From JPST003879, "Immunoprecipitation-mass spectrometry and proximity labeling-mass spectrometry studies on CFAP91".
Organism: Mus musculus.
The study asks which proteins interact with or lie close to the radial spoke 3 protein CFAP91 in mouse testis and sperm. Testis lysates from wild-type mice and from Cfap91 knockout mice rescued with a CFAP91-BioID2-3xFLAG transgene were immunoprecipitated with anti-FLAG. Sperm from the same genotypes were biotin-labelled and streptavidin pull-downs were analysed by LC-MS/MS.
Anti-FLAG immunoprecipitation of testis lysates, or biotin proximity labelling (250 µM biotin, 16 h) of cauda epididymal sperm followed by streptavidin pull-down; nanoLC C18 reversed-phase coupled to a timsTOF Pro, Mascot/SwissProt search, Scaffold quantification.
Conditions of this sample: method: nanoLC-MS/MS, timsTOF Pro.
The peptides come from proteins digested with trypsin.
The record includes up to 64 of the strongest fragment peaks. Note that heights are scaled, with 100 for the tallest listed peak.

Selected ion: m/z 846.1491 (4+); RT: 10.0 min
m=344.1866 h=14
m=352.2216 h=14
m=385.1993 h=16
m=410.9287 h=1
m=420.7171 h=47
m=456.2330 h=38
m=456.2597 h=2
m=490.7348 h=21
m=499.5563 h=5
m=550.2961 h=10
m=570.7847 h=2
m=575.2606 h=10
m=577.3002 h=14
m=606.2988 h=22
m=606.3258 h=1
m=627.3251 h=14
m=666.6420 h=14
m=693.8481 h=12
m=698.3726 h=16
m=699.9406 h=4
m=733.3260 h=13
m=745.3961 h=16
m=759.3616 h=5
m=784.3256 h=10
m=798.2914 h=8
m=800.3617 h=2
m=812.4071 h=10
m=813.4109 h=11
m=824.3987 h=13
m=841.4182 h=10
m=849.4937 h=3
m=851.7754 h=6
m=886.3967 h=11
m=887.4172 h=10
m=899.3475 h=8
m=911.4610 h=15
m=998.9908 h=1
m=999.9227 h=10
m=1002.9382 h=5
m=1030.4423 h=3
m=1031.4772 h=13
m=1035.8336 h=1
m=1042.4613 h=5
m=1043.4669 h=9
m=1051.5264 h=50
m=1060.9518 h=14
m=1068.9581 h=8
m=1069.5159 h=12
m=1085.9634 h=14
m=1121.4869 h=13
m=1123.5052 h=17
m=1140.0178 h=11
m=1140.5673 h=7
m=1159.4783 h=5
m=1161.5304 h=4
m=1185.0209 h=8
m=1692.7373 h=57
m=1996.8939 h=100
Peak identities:
1030.4423 y8
886.3967 y16++
1996.8939 y19 +PAG
1042.4613 y20++ +S
1085.9634 y21++ +S
1121.4869 y22++ +A
627.3251 b6
385.1993 b8++ +AA
420.7171 b9++ +A
911.4610 b10 +A
456.2330 b10++
1069.5159 b12 +SA
1140.5673 b13 +A
570.7847 b13++
606.2988 b14++ +A
899.3475 y7-H2O
1051.5264 b12-H2O
Leading candidate: (+57.02)-RPAASSAAAASAAASSPAGGGGEAQELLEHC(+57.02)GVC(+57.02)R
Est. probability: 25%
Close rivals: none found